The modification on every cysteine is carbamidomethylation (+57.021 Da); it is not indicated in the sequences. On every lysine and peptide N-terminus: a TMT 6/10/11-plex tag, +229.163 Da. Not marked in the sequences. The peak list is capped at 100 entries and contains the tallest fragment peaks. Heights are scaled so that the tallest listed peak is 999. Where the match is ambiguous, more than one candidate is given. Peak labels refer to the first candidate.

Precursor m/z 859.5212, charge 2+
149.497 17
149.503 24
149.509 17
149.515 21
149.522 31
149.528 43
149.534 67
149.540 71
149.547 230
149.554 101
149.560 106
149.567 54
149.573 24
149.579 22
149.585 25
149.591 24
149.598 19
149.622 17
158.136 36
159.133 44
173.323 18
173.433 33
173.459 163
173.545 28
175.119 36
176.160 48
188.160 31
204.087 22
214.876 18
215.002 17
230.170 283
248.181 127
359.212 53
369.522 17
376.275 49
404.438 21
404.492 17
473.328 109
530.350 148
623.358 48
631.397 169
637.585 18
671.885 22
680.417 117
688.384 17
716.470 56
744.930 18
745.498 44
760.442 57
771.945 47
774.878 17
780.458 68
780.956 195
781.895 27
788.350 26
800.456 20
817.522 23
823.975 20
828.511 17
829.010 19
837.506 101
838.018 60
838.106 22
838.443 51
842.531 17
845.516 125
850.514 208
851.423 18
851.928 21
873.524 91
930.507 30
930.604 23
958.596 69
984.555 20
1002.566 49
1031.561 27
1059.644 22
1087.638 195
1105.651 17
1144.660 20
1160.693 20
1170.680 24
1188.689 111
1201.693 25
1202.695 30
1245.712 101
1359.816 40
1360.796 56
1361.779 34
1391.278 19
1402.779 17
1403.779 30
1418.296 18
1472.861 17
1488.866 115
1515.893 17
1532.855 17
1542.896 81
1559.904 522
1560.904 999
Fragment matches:
376.275	y1 +K
473.328	y2 +P
530.350	y3 +G
631.397	y4 +T
760.442	y5 +E
873.524	y6 +L
1002.566	y7 +E
1359.816	y8 +K
680.417	y8²⁺
359.212	b1 +E
716.470	b2 +K
845.516	b3 +E
958.596	b4 +L
1087.638	b5 +E
1188.689	b6 +T
1245.712	b7 +G
623.358	b7²⁺
671.885	b8²⁺ +P
984.555	y7-H2O
1170.680	b6-H2O
817.522	a3
930.604	a4
1059.644	a5
1160.693	a6
850.514	prec-H2O²⁺
230.170	cleaved tag
Putative peptide: EKELETGPK (prob. 0.99)
Modifications: only the fixed ones
Calculated mass: 1717.0230 Da
Intensity explained: 33%
Cleavages seen: 8 of 8
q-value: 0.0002
Organism: Homo sapiens
Precursor neutral mass: 1717.028 Da
Residues the ladder does not order: none

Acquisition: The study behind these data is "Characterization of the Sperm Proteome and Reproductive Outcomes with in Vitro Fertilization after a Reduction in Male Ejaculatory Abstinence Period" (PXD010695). Sampled organism(s): Homo sapiens. Experimental condition: material: sperm from semen; clinical group: normal. Proteins were digested with trypsin. The instrument in this experiment was Orbitrap Fusion; ions were fragmented by HCD.